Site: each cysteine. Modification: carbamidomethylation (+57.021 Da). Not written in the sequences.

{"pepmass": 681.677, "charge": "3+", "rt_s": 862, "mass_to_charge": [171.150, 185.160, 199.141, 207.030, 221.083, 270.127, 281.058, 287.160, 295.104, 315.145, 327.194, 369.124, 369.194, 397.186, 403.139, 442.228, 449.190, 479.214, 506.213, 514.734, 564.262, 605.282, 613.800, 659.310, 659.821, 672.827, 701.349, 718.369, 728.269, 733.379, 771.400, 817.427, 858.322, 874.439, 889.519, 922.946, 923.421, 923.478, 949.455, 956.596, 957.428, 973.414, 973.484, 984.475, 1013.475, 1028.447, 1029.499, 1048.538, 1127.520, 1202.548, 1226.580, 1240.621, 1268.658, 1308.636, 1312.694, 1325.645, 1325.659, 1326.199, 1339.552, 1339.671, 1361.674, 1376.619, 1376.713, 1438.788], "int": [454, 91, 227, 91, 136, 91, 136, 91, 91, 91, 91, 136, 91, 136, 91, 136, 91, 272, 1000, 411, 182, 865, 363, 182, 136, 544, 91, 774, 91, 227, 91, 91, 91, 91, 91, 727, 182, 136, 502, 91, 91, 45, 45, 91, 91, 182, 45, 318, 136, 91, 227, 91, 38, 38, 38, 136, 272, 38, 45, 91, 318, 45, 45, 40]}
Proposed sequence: VVPTKDSDPSEAVLVGNCR (90%)
Modified residues: only the fixed ones
Elemental formula: C85H143N25O31S
Calculated monoisotopic mass: 2042.0103 Da
Share of listed intensity explained: 44%
Measured neutral mass: 2042.009 Da
Peak labels:
* 449.19 = y3
* 506.21 = y4
* 605.28 = y5
* 718.37 = y6
* 817.43 = y7
* 922.95 = y17(2+)
* 199.14 = b2
* 1226.58 = b12
* 613.80 = b12(2+)
* 1325.66 = b13
* 701.35 = y6-NH3
* 1308.64 = b13-NH3
* 171.15 = a2
* 442.23 = internal PTKD

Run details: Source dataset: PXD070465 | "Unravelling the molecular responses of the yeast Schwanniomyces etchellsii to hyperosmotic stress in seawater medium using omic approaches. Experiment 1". The sample: organism: Schwanniomyces etchellsii; strain: CECT 11406; material: yeast cells. Proteolysis: trypsin. For these measurements the instrument was TripleTOF 6600+.